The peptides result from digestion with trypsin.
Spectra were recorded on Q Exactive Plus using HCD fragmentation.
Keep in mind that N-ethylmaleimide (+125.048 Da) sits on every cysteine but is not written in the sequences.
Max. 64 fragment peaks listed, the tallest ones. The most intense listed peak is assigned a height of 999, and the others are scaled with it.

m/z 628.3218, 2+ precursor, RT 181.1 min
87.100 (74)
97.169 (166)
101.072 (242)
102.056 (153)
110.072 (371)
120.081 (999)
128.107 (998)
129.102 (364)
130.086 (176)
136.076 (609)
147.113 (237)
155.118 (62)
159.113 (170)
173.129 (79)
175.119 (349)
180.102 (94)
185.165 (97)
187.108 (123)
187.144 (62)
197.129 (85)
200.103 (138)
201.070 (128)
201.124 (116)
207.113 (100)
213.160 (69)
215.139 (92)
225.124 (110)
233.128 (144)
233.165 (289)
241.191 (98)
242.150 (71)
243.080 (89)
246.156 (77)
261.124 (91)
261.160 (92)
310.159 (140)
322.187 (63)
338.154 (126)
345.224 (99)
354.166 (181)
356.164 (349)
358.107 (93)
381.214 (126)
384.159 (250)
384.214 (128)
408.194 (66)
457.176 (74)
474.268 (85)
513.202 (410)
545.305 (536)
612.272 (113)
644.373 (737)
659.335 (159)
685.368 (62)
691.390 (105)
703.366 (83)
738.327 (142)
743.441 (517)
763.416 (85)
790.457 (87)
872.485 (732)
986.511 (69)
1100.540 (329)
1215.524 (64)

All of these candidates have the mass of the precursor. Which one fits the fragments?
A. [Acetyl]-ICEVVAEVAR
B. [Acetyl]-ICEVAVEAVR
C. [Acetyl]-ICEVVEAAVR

A: [Acetyl]-ICEVVAEVAR.

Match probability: 90%
Ions assigned: y(1) (175.119), y(2) (246.156), y(3) (345.224), y(4) (474.268), y(5) (545.305), y(6) (644.373), y(7) (743.441), y(8) (872.485), y(9) (1100.540), b(2) (384.159), b(3) (513.202), b(4) (612.272), a(1) (128.107), a(2) (356.164), int CE (358.107), int CEV (457.176), imm. E (102.056)